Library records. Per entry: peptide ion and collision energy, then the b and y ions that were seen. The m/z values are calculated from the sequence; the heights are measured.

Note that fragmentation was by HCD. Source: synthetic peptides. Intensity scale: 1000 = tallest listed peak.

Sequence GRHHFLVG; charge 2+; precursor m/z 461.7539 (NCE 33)
<pre>
Peak: 175.108, Intensity: 110 y2
Peak: 214.130, Intensity: 60 b2
Peak: 244.627, Intensity: 460 b4++
Peak: 288.192, Intensity: 10 y3
Peak: 318.162, Intensity: 1000 b5++
Peak: 351.189, Intensity: 170 b3
Peak: 374.704, Intensity: 440 b6++
Peak: 424.238, Intensity: 40 b7++
Peak: 488.248, Intensity: 860 b4
Peak: 572.319, Intensity: 20 y5
Peak: 635.316, Intensity: 260 b5
Peak: 748.400, Intensity: 110 b6
</pre>

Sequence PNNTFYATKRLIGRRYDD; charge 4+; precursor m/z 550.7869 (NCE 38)
<pre>
Peak: 134.045, Intensity: 1000 y1
Peak: 212.103, Intensity: 290 b2
Peak: 249.072, Intensity: 50 y2
Peak: 261.124, Intensity: 40 y6+++
Peak: 326.146, Intensity: 40 b3
Peak: 391.183, Intensity: 30 y6++
Peak: 464.928, Intensity: 70 y11+++
Peak: 488.607, Intensity: 270 y12+++
Peak: 504.267, Intensity: 40 y8++
Peak: 542.962, Intensity: 730 y13+++
Peak: 591.985, Intensity: 440 y14+++
Peak: 625.667, Intensity: 390 y15+++
Peak: 663.682, Intensity: 340 y16+++
Peak: 696.889, Intensity: 60 y11++
Peak: 701.696, Intensity: 120 y17+++
Peak: 732.408, Intensity: 100 y12++
Peak: 813.939, Intensity: 110 y13++
Peak: 887.473, Intensity: 250 y14++
</pre>

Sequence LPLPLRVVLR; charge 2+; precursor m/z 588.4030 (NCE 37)
<pre>
Peak: 175.119, Intensity: 947 y1
Peak: 211.144, Intensity: 1000 b2
Peak: 288.203, Intensity: 40 y2
Peak: 324.228, Intensity: 120 b3
Peak: 387.271, Intensity: 53 y3
Peak: 395.271, Intensity: 13 b7++
Peak: 421.281, Intensity: 27 b4
Peak: 426.793, Intensity: 360 y7++
Peak: 444.805, Intensity: 27 b8++
Peak: 483.335, Intensity: 93 y8++
Peak: 486.340, Intensity: 107 y4
Peak: 531.861, Intensity: 667 y9++
Peak: 642.441, Intensity: 13 y5
Peak: 690.466, Intensity: 40 b6
Peak: 789.535, Intensity: 40 b7
Peak: 852.578, Intensity: 200 y7
Peak: 888.603, Intensity: 147 b8
Peak: 965.662, Intensity: 67 y8
Peak: 1001.687, Intensity: 253 b9
Peak: 1062.715, Intensity: 27 y9
</pre>

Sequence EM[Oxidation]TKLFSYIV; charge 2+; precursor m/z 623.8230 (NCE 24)
<pre>
Peak: 118.086, Intensity: 170 y1
Peak: 231.170, Intensity: 430 y2
Peak: 277.085, Intensity: 50 b2
Peak: 378.133, Intensity: 20 b3
Peak: 394.234, Intensity: 20 y3
Peak: 427.210, Intensity: 10 b7++
Peak: 481.266, Intensity: 30 y4
Peak: 508.742, Intensity: 590 b8++
Peak: 565.284, Intensity: 360 b9++
Peak: 619.312, Intensity: 30 b5
Peak: 628.334, Intensity: 20 y5
Peak: 766.380, Intensity: 70 b6
Peak: 853.412, Intensity: 100 b7
Peak: 869.513, Intensity: 20 y7
Peak: 970.561, Intensity: 80 y8
Peak: 1016.476, Intensity: 1000 b8
Peak: 1129.560, Intensity: 150 b9
</pre>